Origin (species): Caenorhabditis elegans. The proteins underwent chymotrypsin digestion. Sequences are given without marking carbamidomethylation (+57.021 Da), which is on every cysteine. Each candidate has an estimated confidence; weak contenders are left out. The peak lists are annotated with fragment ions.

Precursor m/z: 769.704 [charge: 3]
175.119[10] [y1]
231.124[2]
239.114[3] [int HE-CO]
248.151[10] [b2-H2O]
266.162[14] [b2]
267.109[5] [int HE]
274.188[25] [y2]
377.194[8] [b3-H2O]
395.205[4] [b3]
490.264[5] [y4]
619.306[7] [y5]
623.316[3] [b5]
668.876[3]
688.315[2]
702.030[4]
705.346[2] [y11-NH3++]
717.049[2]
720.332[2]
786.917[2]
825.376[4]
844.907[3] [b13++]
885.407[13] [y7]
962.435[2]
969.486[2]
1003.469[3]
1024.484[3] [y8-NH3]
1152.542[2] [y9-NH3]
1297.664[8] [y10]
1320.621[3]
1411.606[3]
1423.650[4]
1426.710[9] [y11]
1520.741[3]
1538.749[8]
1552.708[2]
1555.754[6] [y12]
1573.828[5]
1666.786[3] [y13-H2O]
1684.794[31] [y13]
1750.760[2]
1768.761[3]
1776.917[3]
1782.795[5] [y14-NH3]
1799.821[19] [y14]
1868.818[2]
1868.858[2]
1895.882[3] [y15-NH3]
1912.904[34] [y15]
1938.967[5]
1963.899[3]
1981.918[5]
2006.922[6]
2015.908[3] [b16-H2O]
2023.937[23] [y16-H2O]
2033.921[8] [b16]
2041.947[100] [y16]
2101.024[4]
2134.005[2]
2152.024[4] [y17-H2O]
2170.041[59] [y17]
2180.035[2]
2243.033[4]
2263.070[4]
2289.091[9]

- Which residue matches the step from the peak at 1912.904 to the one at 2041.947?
  Between the peaks lies a gap of 129.043, matching glutamate (E), for which the residue mass is 129.043.

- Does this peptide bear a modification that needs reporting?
  No, none.

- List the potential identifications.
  {"HKELDEEEKQRHEESEVR": 0.99}

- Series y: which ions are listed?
  y1, y2, y4, y5, y7, y10, y11, y12, y13, y14, y15, y16 and y17.

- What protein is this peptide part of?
  Ribosome biogenesis protein NOP53 (Y39B6A.33, Q9NEU5), residues 326 to 343.